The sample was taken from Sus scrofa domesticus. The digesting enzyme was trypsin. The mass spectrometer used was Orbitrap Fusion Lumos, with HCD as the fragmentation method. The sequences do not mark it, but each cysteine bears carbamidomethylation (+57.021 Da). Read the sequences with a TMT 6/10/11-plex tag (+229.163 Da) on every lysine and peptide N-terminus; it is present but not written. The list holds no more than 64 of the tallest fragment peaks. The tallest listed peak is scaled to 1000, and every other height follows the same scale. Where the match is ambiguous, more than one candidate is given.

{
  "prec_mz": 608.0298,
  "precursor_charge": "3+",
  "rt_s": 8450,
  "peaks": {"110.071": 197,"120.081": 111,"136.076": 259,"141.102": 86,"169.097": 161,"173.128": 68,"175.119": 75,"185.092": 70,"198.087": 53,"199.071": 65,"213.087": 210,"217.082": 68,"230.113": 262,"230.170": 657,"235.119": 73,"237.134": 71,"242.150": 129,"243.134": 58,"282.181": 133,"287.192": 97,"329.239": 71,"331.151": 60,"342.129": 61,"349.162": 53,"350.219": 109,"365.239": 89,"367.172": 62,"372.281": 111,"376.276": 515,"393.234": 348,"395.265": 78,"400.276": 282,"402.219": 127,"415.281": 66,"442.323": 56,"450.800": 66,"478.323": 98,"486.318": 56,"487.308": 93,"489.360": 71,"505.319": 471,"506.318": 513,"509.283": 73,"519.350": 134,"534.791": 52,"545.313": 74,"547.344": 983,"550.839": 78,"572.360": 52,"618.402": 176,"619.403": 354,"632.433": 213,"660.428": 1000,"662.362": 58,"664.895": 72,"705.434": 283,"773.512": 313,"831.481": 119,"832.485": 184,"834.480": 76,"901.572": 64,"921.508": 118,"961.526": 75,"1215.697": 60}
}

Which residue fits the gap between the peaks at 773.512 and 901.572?
A gap of 128.060 fits glutamine (Q), residue mass 128.059.

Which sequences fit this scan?
GIFIIQSESLEK (prob. 99%)

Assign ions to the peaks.
y1 376.28, y2 505.32, y3 618.40, y4 705.43, y5 834.48, y6 921.51, b1 287.19, b2 400.28, b3 547.34, b4 660.43, b5 773.51, b6 901.57, y2-H2O 487.31, a2 372.28, a3 519.35, a4 632.43, SE-H2O internal 199.07, SE internal 217.08, IQ internal 242.15, LE internal 243.13, Imm-F 120.08, tag ion 230.17